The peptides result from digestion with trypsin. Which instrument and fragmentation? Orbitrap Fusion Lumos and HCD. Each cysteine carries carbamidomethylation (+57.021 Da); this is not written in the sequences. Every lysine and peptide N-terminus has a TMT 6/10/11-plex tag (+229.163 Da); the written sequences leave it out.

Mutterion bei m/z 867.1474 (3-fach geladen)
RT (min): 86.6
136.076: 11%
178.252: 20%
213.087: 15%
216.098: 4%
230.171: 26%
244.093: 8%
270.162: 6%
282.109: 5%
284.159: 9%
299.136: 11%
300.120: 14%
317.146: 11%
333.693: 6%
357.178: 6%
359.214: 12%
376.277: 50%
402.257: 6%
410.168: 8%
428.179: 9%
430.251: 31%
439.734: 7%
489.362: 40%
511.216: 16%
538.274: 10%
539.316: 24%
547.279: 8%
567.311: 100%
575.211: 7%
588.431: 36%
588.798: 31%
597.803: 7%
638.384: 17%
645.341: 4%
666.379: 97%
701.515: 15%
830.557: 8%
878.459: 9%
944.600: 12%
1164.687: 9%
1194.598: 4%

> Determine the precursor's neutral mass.
Neutral mass: 2598.420 Da; formula: (m/z − 1.00728) × 3.

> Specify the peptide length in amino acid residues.
19 residues.

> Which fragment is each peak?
[(376.277, "y1+ +K"), (489.362, "y2+ +I"), (588.431, "y3+ +V"), (701.515, "y4+ +I"), (830.557, "y5+ +E"), (944.600, "y6+ +N"), (1164.687, "y8+ +GY"), (359.214, "b1+ +E"), (430.251, "b2+ +A"), (567.311, "b3+ +H"), (284.159, "b3++"), (666.379, "b4+ +V"), (333.693, "b4++"), (878.459, "b6+ +PD"), (439.734, "b6++"), (547.279, "b8++ +SQ"), (1194.598, "b9+ +T"), (597.803, "b9++"), (538.274, "b8-H2O++"), (588.798, "b9-H2O++"), (645.341, "b10-H2O++"), (402.257, "a2+"), (539.316, "a3+"), (638.384, "a4+"), (213.087, "int PD"), (216.098, "int SQ"), (244.093, "int NE"), (282.109, "int PDS-H2O"), (299.136, "int SQT-H2O"), (300.120, "int PDS"), (317.146, "int SQT"), (357.178, "int NEI"), (428.179, "int PDSQ"), (136.076, "imm Y"), (230.171, "tag ion")]

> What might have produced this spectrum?
EAHVPDSQTIQGYNEIVIK (99%)

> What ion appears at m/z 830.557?
The ion at m/z 830.557 is y5+, corresponding to the last 5 residues (EIVIK), charge 1+.

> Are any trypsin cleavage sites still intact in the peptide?
No missed cleavages.

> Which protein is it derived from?
DNA 3'-5' helicase (Dhaf_0641, B8FV60), residues 171 to 189.

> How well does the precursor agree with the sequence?
+5.6 ppm, based on a calculated m/z of 867.1426.